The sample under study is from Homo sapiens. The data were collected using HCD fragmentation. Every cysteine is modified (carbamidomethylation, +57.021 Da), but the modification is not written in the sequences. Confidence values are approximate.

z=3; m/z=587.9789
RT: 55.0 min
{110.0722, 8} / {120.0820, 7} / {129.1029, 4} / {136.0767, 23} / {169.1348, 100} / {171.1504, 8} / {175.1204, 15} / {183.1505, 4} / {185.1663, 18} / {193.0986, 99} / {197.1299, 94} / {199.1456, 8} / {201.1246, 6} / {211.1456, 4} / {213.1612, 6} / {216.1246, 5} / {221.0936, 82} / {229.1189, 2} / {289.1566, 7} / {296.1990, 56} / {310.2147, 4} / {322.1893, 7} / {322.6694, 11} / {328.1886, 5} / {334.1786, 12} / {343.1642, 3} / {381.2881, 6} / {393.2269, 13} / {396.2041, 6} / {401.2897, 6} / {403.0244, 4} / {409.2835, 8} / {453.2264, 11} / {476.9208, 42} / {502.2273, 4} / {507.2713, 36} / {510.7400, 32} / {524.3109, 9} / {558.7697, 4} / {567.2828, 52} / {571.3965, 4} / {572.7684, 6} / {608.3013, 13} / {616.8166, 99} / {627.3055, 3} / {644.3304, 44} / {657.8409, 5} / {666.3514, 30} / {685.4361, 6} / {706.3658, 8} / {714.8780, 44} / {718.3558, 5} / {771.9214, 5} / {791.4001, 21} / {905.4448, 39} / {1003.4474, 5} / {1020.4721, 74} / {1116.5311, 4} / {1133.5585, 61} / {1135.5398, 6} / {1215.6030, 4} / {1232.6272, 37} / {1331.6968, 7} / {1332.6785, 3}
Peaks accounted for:
169.1348 internal PV-CO
193.0986 a2
616.8166 y10 2+
197.1299 internal PV
221.0936 b2
1020.4721 y8
1133.5585 y9
296.1990 internal PVV
567.2828 y9 2+
714.8780 y12 2+
644.3304 y5
476.9208 y12 3+
905.4448 y7
1232.6272 y10
507.2713 y4
510.7400 y8 2+
666.3514 y11 2+
136.0767 imm Y
791.4001 y6
185.1663 internal VI-CO
175.1204 y1
393.2269 y3
608.3013 y10-NH3 2+
334.1786 b3
453.2264 y7 2+
322.6694 y5 2+
524.3109 internal PVVID
110.0722 imm H
706.3658 y12-NH3 2+
409.2835 internal LPVV
171.1504 internal VV-CO
199.1456 internal VV
1331.6968 y11
120.0820 imm F
322.1893 y2
213.1612 internal VI
201.1246 internal ID-CO
396.2041 y6 2+
1003.4474 y8-NH3
657.8409 y11-NH3 2+
328.1886 internal VID
183.1505 internal LP-CO
310.2147 internal LPV
558.7697 y9-NH3 2+
211.1456 internal LP
502.2273 y8-NH3 2+
1215.6030 y10-NH3
1116.5311 y9-NH3
627.3055 y5-NH3
343.1642 internal IDN
229.1189 internal ID
Ranked matches:
1. GYLPVVIDNFHNAFR: 99%
Mass error: +8.5 ppm
Explained intensity: 95%
From protein: UDP-glucose 4-epimerase (GALE, Q14376)
Location: 26-40
Protein's organism: Homo sapiens
Residues the ladder does not order: G1-Y2